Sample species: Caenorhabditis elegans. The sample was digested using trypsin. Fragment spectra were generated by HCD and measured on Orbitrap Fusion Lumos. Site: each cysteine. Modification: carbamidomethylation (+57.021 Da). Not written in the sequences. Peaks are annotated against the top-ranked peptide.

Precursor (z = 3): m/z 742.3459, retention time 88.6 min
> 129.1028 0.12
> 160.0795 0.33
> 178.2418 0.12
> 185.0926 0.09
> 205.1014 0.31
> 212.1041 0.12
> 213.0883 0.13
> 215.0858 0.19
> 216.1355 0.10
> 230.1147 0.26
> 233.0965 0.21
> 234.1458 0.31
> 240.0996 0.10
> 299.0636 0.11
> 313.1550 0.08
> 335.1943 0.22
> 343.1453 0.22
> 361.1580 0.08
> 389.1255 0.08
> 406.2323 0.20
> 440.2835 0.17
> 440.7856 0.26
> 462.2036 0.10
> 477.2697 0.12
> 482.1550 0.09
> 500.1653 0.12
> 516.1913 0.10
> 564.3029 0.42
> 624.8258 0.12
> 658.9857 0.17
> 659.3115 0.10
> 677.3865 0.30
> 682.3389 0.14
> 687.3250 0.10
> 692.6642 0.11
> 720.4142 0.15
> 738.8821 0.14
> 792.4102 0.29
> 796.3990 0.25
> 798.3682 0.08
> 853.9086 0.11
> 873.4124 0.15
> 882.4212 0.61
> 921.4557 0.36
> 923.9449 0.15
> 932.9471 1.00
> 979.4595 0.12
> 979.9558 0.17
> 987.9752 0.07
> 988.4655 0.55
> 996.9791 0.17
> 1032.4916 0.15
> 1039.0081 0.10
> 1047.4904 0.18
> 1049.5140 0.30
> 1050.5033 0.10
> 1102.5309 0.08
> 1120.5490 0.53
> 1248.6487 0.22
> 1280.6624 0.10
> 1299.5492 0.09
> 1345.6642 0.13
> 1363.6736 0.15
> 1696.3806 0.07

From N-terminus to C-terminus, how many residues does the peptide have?
21 residues long.

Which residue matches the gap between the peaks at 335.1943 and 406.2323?
Subtraction gives 71.0380, which matches the residue mass of alanine (A) (71.0371).

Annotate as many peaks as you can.
129.1028: y1-H2O; 205.1014: a2; 212.1041: int(TQ-H2O); 215.0858: b2-H2O; 216.1355: y2-H2O; 230.1147: int(TQ); 233.0965: b2; 234.1458: y2; 335.1943: y3; 343.1453: b3-H2O; 361.1580: b3; 406.2323: y4; 462.2036: b4; 477.2697: y5; 564.3029: y6; 624.8258: y12(2+); 677.3865: y7; 682.3389: y13(2+); 738.8821: y14(2+); 792.4102: y8; 796.3990: y15(2+); 853.9086: y16(2+); 873.4124: y17-H2O(2+); 882.4212: y17(2+); 921.4557: y9; 923.9449: y18-H2O(2+); 932.9471: y18(2+); 987.9752: y19-H2O(2+); 988.4655: y19-NH3(2+); 996.9791: y19(2+); 1032.4916: y10-NH3; 1047.4904: y20(2+); 1049.5140: y10; 1102.5309: y11-H2O; 1120.5490: y11; 1248.6487: y12; 1345.6642: y13-H2O; 1363.6736: y13

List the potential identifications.
MTQTGDDLDKAQEDLSAATSK
Reliability: 0.99
Not ruled out: none in contention

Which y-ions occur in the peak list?
y2, y3, y4, y5, y6, y7, y8, y9, y10, y11, y12, y13, y14, y15, y16, y17, y18, y19 and y20.

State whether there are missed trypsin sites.
The missed-cleavage count is 1, with no cut after K10.